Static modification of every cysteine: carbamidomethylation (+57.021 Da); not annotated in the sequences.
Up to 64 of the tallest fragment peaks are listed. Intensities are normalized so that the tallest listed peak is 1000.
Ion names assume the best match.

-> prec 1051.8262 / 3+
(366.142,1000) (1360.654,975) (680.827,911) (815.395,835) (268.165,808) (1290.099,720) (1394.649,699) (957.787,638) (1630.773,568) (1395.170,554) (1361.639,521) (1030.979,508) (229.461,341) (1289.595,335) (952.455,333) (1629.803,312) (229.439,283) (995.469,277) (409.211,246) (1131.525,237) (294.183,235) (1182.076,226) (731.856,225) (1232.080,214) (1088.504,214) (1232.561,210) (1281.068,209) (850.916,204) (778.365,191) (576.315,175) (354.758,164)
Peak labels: y5 576.315, y7 +SD 778.365, y12 1360.654, y12++ 680.827, y15 +PAT 1629.803, y15++ 815.395, y16++ +A 850.916, y19++ +SSD 995.469, y20++ +A 1030.979, y27++ 1394.649, b3 +ALT(+79.97) 366.142, b24++ 1232.080, b25++ +D 1289.595, y10-NH3 1131.525, b3-H3PO4 268.165, b25-NH3++ 1281.068, b25++ M+1 1290.099
Sequence: ALT(+79.97)PIDTTSLASSDAPATPDQNKSDNSSLR
Probability: 90%
Elemental formula: C126H210N37O55P
Calculated monoisotopic mass: 3152.4511 Da
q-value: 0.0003
Organism: Caenorhabditis elegans
Precursor neutral mass: 3152.457 Da
Order not fixed by the main ion series: A1-T3, P4-L10, S12-D14, P16-T18, P19-K23, N26-R30

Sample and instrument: Species of origin: Caenorhabditis elegans. Sample details: material: whole animals, neuronal proteins labelled by TurboID; genotype: pan-neuronal pkc-1(A160E) gain of function; pan-neuronal TurboID; time: young adult; extract: streptavidin-enriched proteins, phosphopeptides. Proteolytic enzyme: trypsin. MS instrument: Q Exactive HF | fragmentation: HCD.